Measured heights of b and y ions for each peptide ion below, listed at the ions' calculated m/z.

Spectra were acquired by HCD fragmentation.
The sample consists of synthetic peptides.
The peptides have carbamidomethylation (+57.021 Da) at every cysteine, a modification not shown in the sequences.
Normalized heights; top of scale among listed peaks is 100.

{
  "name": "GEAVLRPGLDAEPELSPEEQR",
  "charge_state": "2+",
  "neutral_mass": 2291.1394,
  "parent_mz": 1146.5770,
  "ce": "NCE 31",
  "mzs": [175.119,187.071,258.108,303.178,357.177,432.220,470.261,626.362,658.315,745.348,833.900,858.432,893.520,911.950,968.492,1008.547,1053.545,1079.584,1084.527,1118.066,1208.627,1213.570,1284.607,1399.634,1434.722,1547.806,1634.838,1666.792,1860.934,1989.976],
  "intensities": [22.0,3.0,11.0,43.0,11.0,19.0,5.0,31.0,14.0,7.0,4.0,22.0,4.0,4.0,3.0,100.0,47.0,6.0,59.0,3.0,42.0,4.0,80.0,5.0,15.0,6.0,11.0,27.0,6.0,10.0],
  "annotation": ["y1","b2","b3","y2","b4","y3","b5","b6","y5","y6","y15²⁺","y7","b9","y16²⁺","y17²⁺","b10","y19²⁺","b11","y9","y20²⁺","b12","y10","y11","y12","b14","b15","b16","y15","b18","b19"]
}

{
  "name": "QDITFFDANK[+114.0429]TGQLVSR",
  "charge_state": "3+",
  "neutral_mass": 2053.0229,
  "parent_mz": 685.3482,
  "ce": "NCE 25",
  "mzs": [175.119,244.093,262.151,357.177,361.219,458.225,474.303,501.788,558.810,594.328,602.362,605.293,651.842,659.383,725.376,760.431,798.910,849.434,905.976,938.425,963.489,1002.569,1116.612],
  "intensities": [13.0,33.0,31.0,28.0,23.0,8.0,21.0,17.0,19.0,31.0,12.0,8.0,33.0,83.0,90.0,100.0,75.0,80.0,28.0,14.0,19.0,17.0,12.0],
  "annotation": ["y1","b2","y2","b3","y3","b4","y4","y8²⁺","y9²⁺","y10²⁺","y5","b5","y11²⁺","y6","y12²⁺","y7","y13²⁺","y14²⁺","y15²⁺","b8","y16²⁺","y8","y9"]
}

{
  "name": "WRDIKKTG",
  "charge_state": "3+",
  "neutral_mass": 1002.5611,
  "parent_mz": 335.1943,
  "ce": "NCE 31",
  "mzs": [177.087,217.142,229.611,273.684,305.182,343.188,409.248,414.248,433.277,458.215,571.299,699.394],
  "intensities": [13.0,2.0,2.0,58.0,33.0,16.0,7.0,2.0,80.0,100.0,2.0,5.0],
  "annotation": ["y2","y4²⁺","b3²⁺","y5²⁺","y3","b2","y7²⁺","b6²⁺","y4","b3","b4","b5"]
}

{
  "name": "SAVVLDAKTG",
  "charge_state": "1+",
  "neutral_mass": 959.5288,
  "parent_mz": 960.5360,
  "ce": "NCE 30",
  "mzs": [159.076,258.145,305.182,357.213,376.219,470.297,491.246,585.324,604.330,656.361,703.398,784.456,885.504],
  "intensities": [10.0,100.0,25.0,85.0,31.0,25.0,17.0,26.0,19.0,19.0,14.0,7.0,45.0],
  "annotation": ["b2","b3","y3","b4","y4","b5","y5","b6","y6","b7","y7","b8","b9"]
}

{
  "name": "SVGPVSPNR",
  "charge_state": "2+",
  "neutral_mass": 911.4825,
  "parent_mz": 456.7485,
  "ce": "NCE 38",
  "mzs": [175.119,187.108,244.129,289.162,335.188,341.182,363.698,386.215,473.247,572.315,669.368,726.389],
  "intensities": [40.0,18.0,3.0,3.0,10.0,4.0,2.0,37.0,93.0,51.0,22.0,100.0],
  "annotation": ["y1","b2","b3","y2","y6²⁺","b4","y7²⁺","y3","y4","y5","y6","y7"]
}

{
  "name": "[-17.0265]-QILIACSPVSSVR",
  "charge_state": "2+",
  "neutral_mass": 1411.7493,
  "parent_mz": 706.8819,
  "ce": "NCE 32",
  "mzs": [175.119,225.123,274.187,322.690,338.207,361.219,446.221,448.251,451.292,522.329,538.282,547.320,644.373,731.405,891.435,962.472,1075.556],
  "intensities": [7.0,2.0,2.0,2.0,33.0,3.0,2.0,8.0,28.0,10.0,1.0,1.0,29.0,36.0,55.0,100.0,8.0],
  "annotation": ["y1","b2","y2","y6²⁺","b3","y3","y8²⁺","y4","b4","b5","y10²⁺","y5","y6","y7","y8","y9","y10"]
}

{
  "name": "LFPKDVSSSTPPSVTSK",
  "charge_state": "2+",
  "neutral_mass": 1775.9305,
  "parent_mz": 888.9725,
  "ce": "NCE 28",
  "mzs": [261.160,335.193,601.334,618.346,700.403,710.370,715.398,758.896,787.435,816.446,832.430,903.478,990.510,1062.547,1077.542,1176.611,1291.638,1419.733,1516.785],
  "intensities": [3.0,5.0,2.0,2.0,5.0,3.0,22.0,100.0,3.0,4.0,7.0,4.0,6.0,4.0,17.0,5.0,9.0,2.0,4.0],
  "annotation": ["b2","y3","b5","y6","b6","y14²⁺","y7","y15²⁺","b7","y8","y16²⁺","y9","y10","b10","y11","y12","y13","y14","y15"]
}

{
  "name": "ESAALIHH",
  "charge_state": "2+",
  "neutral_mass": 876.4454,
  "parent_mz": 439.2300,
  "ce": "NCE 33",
  "mzs": [156.077,217.082,260.156,288.119,293.136,295.674,331.193,359.156,374.709,406.220,519.304,590.341,661.378,748.410],
  "intensities": [100.0,10.0,10.0,7.0,68.0,12.0,6.0,4.0,2.0,50.0,53.0,46.0,23.0,8.0],
  "annotation": ["y1","b2","y4²⁺","b3","y2","y5²⁺","y6²⁺","b4","y7²⁺","y3","y4","y5","y6","y7"]
}

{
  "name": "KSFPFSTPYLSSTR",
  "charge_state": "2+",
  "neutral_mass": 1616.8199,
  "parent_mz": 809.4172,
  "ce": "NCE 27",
  "mzs": [175.119,216.134,363.203,450.231,460.255,563.315,607.324,628.320,694.356,701.854,726.378,745.370,795.404,823.431,924.479,1011.511,1158.579,1168.604,1255.632,1402.700,1489.732],
  "intensities": [4.0,3.0,26.0,5.0,1.0,2.0,3.0,28.0,4.0,32.0,1.0,3.0,10.0,42.0,15.0,21.0,12.0,1.0,100.0,10.0,17.0],
  "annotation": ["y1","b2","b3","y4","b4","y5","b5","y11²⁺","b6","y12²⁺","y6","y13²⁺","b7","y7","y8","y9","y10","b10","y11","y12","y13"]
}

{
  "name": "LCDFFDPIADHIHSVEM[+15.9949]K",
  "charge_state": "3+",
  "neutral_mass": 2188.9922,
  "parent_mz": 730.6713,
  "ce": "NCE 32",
  "mzs": [147.113,274.122,294.148,389.149,423.191,498.750,556.264,591.782,609.291,696.851,746.350,754.364,827.898,859.434,901.433,958.946,996.493,1111.520,1182.557,1392.694],
  "intensities": [8.0,36.0,18.0,27.0,4.0,4.0,3.0,10.0,15.0,100.0,22.0,25.0,19.0,8.0,17.0,20.0,10.0,5.0,13.0,13.0],
  "annotation": ["y1","b2","y2","b3","y3","y8²⁺","y9²⁺","y10²⁺","y5","y12²⁺","y6","y13²⁺","y14²⁺","y7","y15²⁺","y16²⁺","y8","y9","y10","y12"]
}

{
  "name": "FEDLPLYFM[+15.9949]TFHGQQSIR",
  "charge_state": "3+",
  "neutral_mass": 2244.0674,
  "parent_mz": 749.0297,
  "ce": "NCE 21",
  "mzs": [277.118,392.145,505.229,684.330,765.862,822.404,870.930,927.472,984.985,1049.507],
  "intensities": [11.0,21.0,11.0,4.0,5.0,4.0,100.0,7.0,31.0,4.0],
  "annotation": ["b2","b3","b4","y11²⁺","y12²⁺","y13²⁺","y14²⁺","y15²⁺","y16²⁺","y17²⁺"]
}

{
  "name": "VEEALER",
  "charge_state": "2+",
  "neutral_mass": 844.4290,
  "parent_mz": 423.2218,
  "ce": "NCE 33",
  "mzs": [175.119,229.118,304.162,358.161,417.246,488.283,617.325,746.368],
  "intensities": [24.0,24.0,8.0,3.0,14.0,37.0,100.0,66.0],
  "annotation": ["y1","b2","y2","b3","y3","y4","y5","y6"]
}

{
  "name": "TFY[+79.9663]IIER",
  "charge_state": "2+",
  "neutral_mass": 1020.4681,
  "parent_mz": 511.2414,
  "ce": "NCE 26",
  "mzs": [175.119,249.123,304.162,417.246,460.717,492.153,530.330,605.237,718.321,773.359,920.428],
  "intensities": [8.0,20.0,9.0,11.0,34.0,12.0,20.0,5.0,1.0,100.0,9.0],
  "annotation": ["y1","b2","y2","y3","y6²⁺","b3","y4","b4","b5","y5","y6"]
}